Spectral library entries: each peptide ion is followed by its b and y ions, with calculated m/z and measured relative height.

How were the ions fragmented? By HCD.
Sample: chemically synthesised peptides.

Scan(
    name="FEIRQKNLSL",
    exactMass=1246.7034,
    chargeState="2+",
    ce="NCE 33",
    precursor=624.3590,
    data={458.754: (999, "b7^2"), 802.457: (939, "b6"), 277.118: (841, "b2"), 916.500: (719, "b7"), 219.134: (623, "y2"), 515.296: (608, "b8^2"), 558.812: (396, "b9^2"), 546.303: (354, "b4"), 971.600: (295, "y8"), 1029.584: (267, "b8"), 674.362: (260, "b5"), 486.303: (214, "y8^2"), 858.516: (205, "y7"), 401.732: (190, "b6^2"), 132.102: (173, "y1"), 332.218: (55, "y3"), 574.356: (50, "y5"), 702.414: (49, "y6"), 390.202: (48, "b3")}
)

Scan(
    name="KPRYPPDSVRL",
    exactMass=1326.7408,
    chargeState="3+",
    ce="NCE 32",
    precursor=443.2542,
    data={600.330: (999, "y10^2"), 686.383: (222, "y6"), 474.303: (171, "y4"), 589.330: (117, "y5"), 783.436: (63, "y7"), 321.690: (55, "b5^2"), 946.499: (36, "y8"), 545.319: (33, "b4"), 392.222: (31, "y7^2"), 551.804: (30, "y9^2"), 132.102: (24, "y1"), 370.216: (15, "b6^2"), 387.271: (13, "y3"), 288.203: (10, "y2"), 382.256: (9, "b3"), 273.163: (8, "b4^2"), 427.730: (8, "b7^2"), 520.780: (4, "b9^2"), 226.155: (3, "b2")}
)

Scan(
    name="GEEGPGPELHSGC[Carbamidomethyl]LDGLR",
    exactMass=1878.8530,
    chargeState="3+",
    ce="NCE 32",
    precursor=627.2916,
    data={754.370: (999, "y14^2"), 187.071: (843, "b2"), 782.880: (799, "y15^2"), 677.333: (756, "y12^2"), 705.843: (729, "y13^2"), 877.420: (556, "y8"), 345.224: (508, "y3"), 1014.479: (471, "y9"), 790.388: (236, "y7"), 507.743: (188, "y9^2"), 564.285: (178, "y10^2"), 847.402: (154, "y16^2"), 1127.563: (127, "y10"), 175.119: (122, "y1"), 460.251: (90, "y4"), 316.114: (76, "b3"), 573.336: (66, "y5"), 1410.679: (64, "y13"), 733.366: (60, "y6"), 628.806: (58, "y11^2"), 373.135: (41, "b4"), 1353.658: (34, "y12"), 1256.605: (29, "y11"), 367.187: (10, "y6^2"), 288.203: (8, "y2")}
)